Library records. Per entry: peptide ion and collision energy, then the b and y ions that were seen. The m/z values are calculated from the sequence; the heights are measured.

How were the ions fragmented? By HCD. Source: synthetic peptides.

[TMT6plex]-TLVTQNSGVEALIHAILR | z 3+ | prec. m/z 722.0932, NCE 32
mz 175.12 intens 130 <y1>
mz 288.20 intens 90 <y2>
mz 305.20 intens 340 <y5++>
mz 331.22 intens 40 <b1>
mz 361.74 intens 220 <y6++>
mz 401.29 intens 110 <y3>
mz 418.28 intens 90 <y7++>
mz 444.30 intens 160 <b2>
mz 453.80 intens 170 <y8++>
mz 472.32 intens 370 <y4>
mz 518.32 intens 150 <y9++>
mz 543.37 intens 859 <b3>
mz 567.85 intens 70 <y10++>
mz 596.36 intens 100 <y11++>
mz 609.38 intens 859 <y5>
mz 639.88 intens 80 <y12++>
mz 644.42 intens 370 <b4>
mz 696.90 intens 70 <y13++>
mz 772.48 intens 440 <b5>
mz 835.55 intens 490 <y7>
mz 846.98 intens 90 <b14++>
mz 882.50 intens 80 <b15++>
mz 886.52 intens 280 <b6>
mz 906.59 intens 599 <y8>
mz 939.04 intens 80 <b16++>
mz 973.55 intens 200 <b7>
mz 1030.57 intens 609 <b8>
mz 1035.63 intens 999 <y9>
mz 1129.64 intens 160 <b9>
mz 1134.70 intens 200 <y10>
mz 1191.72 intens 300 <y11>
mz 1258.68 intens 110 <b10>
mz 1278.75 intens 170 <y12>
mz 1329.72 intens 70 <b11>
mz 1392.80 intens 100 <y13>
mz 1442.81 intens 60 <b12>
mz 1555.89 intens 80 <b13>

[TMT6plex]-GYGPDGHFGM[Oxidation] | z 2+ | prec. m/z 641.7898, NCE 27
mz 166.05 intens 80 <y1>
mz 223.07 intens 100 <y2>
mz 370.14 intens 350 <y3>
mz 450.26 intens 40 <b2>
mz 457.22 intens 999 <b7++>
mz 507.20 intens 40 <y4>
mz 507.28 intens 40 <b3>
mz 530.76 intens 729 <b8++>
mz 559.27 intens 669 <b9++>
mz 564.22 intens 200 <y5>
mz 719.36 intens 310 <b5>
mz 776.38 intens 200 <b6>
mz 913.44 intens 350 <b7>
mz 1060.51 intens 30 <b8>

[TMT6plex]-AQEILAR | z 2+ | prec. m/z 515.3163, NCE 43
mz 175.12 intens 999 <y1>
mz 246.16 intens 110 <y2>
mz 301.21 intens 230 <b1>
mz 359.24 intens 80 <y3>
mz 429.27 intens 260 <b2>
mz 472.32 intens 200 <y4>
mz 558.31 intens 879 <b3>
mz 601.37 intens 40 <y5>
mz 671.39 intens 380 <b4>
mz 729.43 intens 70 <y6>
mz 784.48 intens 120 <b5>